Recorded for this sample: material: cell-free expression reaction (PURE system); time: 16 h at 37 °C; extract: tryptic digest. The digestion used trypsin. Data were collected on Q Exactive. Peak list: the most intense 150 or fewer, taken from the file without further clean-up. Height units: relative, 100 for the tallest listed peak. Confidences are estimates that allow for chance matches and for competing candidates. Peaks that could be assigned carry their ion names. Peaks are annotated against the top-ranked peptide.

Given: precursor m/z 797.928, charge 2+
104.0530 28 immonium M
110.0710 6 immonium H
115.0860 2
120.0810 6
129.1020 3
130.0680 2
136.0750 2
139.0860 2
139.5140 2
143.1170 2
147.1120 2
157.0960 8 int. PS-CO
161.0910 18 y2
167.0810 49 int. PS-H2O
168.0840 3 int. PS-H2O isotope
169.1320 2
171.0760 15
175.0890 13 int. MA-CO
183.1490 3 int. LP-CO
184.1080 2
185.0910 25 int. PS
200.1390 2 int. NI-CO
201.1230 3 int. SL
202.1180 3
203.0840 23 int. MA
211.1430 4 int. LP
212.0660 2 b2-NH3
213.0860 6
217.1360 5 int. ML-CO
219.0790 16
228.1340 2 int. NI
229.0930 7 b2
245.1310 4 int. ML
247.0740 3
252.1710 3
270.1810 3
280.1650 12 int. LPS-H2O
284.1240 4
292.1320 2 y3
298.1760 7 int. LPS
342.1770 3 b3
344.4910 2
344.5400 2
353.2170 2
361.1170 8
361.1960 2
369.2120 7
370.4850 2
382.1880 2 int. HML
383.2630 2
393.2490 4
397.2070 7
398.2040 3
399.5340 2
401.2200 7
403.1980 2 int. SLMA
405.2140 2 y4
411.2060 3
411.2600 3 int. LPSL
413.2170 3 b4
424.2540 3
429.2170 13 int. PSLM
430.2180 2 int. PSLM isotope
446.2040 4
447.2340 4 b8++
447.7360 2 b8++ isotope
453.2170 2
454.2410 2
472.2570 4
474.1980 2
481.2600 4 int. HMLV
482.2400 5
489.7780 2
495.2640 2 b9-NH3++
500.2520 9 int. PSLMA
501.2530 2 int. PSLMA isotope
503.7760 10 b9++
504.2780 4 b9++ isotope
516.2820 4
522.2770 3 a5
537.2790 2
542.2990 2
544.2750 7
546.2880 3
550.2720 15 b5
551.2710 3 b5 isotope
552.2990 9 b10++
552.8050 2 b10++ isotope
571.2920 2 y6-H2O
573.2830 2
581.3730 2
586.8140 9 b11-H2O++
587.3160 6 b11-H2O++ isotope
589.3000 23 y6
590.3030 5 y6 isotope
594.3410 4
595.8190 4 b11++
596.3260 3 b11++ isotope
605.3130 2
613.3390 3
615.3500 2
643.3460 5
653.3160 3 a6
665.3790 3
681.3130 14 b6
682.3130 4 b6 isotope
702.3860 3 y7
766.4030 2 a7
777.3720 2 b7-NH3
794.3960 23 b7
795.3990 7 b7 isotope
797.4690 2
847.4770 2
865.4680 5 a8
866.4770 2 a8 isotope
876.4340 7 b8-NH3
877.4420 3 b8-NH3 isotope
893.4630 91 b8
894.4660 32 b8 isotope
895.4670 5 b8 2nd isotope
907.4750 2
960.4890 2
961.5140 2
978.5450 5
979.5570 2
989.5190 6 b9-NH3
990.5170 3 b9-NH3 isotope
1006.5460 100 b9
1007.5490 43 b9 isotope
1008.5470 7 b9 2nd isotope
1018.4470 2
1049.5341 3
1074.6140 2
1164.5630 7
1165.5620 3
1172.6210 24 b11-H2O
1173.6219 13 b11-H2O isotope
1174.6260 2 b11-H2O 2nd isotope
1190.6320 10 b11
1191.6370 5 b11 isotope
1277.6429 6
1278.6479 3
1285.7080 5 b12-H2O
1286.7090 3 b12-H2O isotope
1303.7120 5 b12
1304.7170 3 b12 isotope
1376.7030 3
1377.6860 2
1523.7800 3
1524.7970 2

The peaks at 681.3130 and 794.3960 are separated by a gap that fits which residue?
Spacing 113.0830 -> leucine or isoleucine (L/I), residue mass 113.0841.

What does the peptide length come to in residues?
It contains 15 residues.

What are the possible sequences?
{"NNIAHMLVLPSLMAA": 0.99}

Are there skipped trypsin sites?
Count: 0.